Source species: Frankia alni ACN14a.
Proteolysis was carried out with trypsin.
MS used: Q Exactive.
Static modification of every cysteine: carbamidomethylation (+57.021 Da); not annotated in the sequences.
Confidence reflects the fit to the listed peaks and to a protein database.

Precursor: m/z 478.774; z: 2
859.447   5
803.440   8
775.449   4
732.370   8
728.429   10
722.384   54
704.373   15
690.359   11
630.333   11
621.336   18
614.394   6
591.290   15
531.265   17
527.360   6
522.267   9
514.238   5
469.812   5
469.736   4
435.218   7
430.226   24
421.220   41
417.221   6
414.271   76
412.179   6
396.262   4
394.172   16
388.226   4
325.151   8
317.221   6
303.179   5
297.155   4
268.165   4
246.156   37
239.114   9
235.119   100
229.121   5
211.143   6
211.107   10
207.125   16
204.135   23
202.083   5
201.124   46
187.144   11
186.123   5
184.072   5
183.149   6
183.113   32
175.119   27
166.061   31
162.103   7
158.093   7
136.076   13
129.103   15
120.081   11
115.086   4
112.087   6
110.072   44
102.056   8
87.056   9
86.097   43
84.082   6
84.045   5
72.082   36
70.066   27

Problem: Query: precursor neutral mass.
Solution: Computed: 955.533 Da. Method: (m/z − 1.00728) × 2.

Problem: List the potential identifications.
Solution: EVNSIPLGK (0.99)

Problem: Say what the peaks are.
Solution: 70.07 (imm(P)), 72.08 (imm(V)), 84.05 (imm(E-H2O)), 84.08 (imm(K-NH3)), 86.10 (imm(L/I)), 87.06 (imm(N)), 102.06 (a1), 129.10 (y1-H2O), 186.12 (y2-H2O), 201.12 (a2), 204.14 (y2), 211.11 (b2-H2O), 229.12 (b2), 317.22 (y3), 325.15 (b3-H2O), 396.26 (y4-H2O), 412.18 (b4-H2O), 414.27 (y4), 527.36 (y5), 614.39 (y6), 728.43 (y7)
Likely interfering peptide: YGRVDVLVNNAGR (3+), giving 175.12 (y1), 303.18 (y3), 417.22 (y4), 531.27 (y5), 591.29 (b5), 630.33 (y6), 690.36 (b6)